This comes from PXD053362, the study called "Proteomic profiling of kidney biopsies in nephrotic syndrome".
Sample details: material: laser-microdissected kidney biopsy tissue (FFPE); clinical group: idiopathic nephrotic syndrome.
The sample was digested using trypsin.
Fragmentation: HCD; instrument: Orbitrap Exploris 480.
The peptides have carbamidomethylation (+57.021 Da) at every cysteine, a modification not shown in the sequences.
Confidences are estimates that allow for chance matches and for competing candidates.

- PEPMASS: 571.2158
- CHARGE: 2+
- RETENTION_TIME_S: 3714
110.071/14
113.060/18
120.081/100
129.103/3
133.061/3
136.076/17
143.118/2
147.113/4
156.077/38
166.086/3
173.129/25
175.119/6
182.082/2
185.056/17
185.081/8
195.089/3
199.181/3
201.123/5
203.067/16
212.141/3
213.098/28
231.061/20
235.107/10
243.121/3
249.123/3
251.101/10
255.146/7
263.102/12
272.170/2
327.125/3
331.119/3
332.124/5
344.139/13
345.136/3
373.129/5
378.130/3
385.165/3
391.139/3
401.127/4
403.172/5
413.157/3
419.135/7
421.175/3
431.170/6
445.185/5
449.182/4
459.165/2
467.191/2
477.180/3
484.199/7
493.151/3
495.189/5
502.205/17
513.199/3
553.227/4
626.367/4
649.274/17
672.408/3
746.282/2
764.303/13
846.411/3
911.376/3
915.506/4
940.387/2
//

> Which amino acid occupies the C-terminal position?
H, that is, histidine.

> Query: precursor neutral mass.
In daltons, 1140.417, from (m/z − 1.00728) × 2.

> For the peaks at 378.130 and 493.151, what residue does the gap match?
For a gap of 115.021, the match is aspartate (D), with residue mass 115.027.

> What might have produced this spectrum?
DDFDFGTMGH, confident, 99%

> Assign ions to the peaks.
156.077: y1; 213.098: y2; 344.139: y3; 445.185: y4; 502.205: y5; 649.274: y6; 764.303: y7; 911.376: y8; 231.061: b2; 378.130: b3; 493.151: b4; 195.089: y2-H2O; 484.199: y5-H2O; 746.282: y7-H2O; 203.067: a2; 235.107: internal DF-CO; 263.102: internal DF; 467.191: internal FDFG; 110.071: Imm-H; 120.081: Imm-F

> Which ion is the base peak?
The signal at m/z 120.081 is annotated Imm-F: the immonium ion of phenylalanine.

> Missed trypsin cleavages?
Zero missed sites.